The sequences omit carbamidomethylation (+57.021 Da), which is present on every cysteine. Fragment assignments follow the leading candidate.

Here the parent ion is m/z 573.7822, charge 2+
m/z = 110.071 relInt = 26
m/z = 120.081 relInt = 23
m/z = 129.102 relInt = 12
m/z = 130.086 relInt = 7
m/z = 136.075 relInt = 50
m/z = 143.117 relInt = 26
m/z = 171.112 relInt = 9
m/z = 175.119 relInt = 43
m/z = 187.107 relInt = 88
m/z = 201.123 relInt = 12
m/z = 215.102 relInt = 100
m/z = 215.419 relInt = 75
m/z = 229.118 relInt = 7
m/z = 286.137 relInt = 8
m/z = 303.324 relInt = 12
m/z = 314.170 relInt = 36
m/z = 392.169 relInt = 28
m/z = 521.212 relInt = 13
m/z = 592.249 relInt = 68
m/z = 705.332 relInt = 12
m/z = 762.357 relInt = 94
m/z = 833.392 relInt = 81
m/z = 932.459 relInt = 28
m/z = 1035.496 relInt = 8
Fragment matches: int VA-CO (143.12); int VA (171.11); y1 (175.12); a2 (187.11); b2 (215.10); b3 (314.17); y3 (392.17); y4 (521.21); y5 (592.25); y6 (705.33); y7 (762.36); y8 (833.39); y9 (932.46)
Putative peptide: DVVAGIAEGCR [very high, 99%]
Elemental formula: C46H79N15O17S; Calculated mass: 1145.5499 Da; Error: -0.1 ppm; Explained intensity: 72%; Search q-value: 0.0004; Precursor neutral mass: 1145.550 Da

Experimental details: The sample: organism: microbial mat metagenome (Epsilon- and Gammaproteobacteria); material: filamentous microbial biofilm; setting: shallow-water marine gas vent, about 3 m depth; extract: total protein, Laemmli buffer and urea, in-gel trypsin digest; method: label-free nanoLC-MS/MS, C18, Q Exactive HF, data-dependent acquisition. Proteins were cut into peptides with trypsin.